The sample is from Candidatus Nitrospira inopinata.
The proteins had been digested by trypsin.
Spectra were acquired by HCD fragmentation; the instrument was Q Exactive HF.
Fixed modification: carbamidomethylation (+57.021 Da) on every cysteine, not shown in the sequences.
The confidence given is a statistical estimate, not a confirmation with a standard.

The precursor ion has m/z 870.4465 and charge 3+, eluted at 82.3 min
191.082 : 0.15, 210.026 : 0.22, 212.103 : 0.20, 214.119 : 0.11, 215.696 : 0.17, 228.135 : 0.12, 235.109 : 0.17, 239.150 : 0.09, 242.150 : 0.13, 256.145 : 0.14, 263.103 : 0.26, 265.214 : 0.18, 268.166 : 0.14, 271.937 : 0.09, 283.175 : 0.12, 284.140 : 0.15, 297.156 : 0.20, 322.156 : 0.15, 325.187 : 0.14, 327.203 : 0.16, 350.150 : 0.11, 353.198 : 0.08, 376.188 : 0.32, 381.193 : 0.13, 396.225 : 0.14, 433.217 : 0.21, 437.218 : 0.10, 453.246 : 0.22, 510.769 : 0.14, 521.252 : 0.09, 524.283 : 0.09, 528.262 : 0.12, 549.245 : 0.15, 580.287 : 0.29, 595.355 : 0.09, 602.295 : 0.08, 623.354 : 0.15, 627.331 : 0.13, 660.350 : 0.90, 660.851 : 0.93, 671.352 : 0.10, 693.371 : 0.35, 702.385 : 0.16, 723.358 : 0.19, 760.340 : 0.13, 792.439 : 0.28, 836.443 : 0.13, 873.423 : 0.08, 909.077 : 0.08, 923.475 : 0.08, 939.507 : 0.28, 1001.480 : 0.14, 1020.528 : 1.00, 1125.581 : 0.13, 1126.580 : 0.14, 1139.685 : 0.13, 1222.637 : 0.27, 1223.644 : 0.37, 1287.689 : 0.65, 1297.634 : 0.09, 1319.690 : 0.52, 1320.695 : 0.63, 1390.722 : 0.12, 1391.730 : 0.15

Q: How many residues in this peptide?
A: Residues: 23.

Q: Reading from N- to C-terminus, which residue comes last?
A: It is arginine (R).

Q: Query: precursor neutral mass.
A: 2608.318 Da, the result of (m/z minus 1.00728) times 3.

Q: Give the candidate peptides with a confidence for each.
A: YWGAAPNLQFAAPPWFVLFSNGR
Probability: 99%

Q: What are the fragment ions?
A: 660.85 y11(2+)+i; 660.35 y11(2+); 1320.70 y11+i; 1319.69 y11; 1223.64 y22(2+); 693.37 y6; 580.29 y5; 792.44 y7; 939.51 y8; 1222.64 y10; 453.25 internal-PNLQ; 433.22 y4; 297.16 internal-GAAP; 322.16 a2; 549.25 b5; 1391.73 y12+i; 396.23 internal-APNL; 1001.48 b9; 325.19 internal-PNL; 1126.58 y9+i; 627.33 internal-PPWFV; 1125.58 y9; 381.19 internal-PPW; 760.34 b7; 528.26 internal-PPWF; 1390.72 y12; 350.15 b2; 671.35 internal-PNLQFA; 521.25 a5; 873.42 b8
Probable second peptide in the scan: DFLVNLPAQVGGLPAVPSIGWTFGR, charge 3, m/z 871.14; its peaks: 263.10 b2; 376.19 b3; 702.39 b6; 723.36 y6; 836.44 y7; 923.48 y8; 1020.53 y9; 1287.69 y12